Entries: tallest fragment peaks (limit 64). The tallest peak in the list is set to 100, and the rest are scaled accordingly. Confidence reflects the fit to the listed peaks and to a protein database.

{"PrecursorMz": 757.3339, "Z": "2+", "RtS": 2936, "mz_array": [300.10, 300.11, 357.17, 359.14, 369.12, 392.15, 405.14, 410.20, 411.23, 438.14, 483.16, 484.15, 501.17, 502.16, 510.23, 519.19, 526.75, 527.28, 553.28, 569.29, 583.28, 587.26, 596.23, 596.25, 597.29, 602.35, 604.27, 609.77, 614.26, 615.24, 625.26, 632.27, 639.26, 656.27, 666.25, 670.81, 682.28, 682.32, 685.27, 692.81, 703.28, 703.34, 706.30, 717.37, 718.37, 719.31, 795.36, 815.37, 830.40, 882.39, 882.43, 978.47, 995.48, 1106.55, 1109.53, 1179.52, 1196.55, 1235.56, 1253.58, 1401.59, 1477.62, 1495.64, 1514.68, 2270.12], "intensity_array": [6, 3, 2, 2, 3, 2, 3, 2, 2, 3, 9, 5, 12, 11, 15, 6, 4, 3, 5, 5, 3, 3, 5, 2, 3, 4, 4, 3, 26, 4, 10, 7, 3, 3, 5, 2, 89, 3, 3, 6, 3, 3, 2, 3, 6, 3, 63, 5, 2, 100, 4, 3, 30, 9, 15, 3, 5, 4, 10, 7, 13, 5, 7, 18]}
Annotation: [(510.23, "y4+"), (625.26, "y5+ +D"), (682.28, "y6+ +G"), (795.36, "y7+ +L"), (882.39, "y8+ +S"), (995.48, "y9+ +L"), (1109.53, "y10+ +N"), (1196.55, "y11+ +S"), (1253.58, "y12+ +G"), (692.81, "y13++ +M"), (405.14, "b4+"), (519.19, "b5+ +N"), (632.27, "b6+ +L"), (719.31, "b7+ +S"), (1179.52, "y11-NH3+"), (1235.56, "y12-H2O+"), (502.16, "b5-NH3+"), (614.26, "b6-H2O+"), (815.37, "b8-NH3+"), (604.27, "a6+")]
Sequences that fit:
1) EMGSNLSLGDYDGR [0.99]
Mass error: +1.2 ppm
Bond coverage: 10 of 13
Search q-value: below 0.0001
Observed mass: 1512.653 Da

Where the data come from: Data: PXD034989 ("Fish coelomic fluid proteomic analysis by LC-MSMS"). The peptides come from proteins digested with trypsin. Instrument = timsTOF Pro.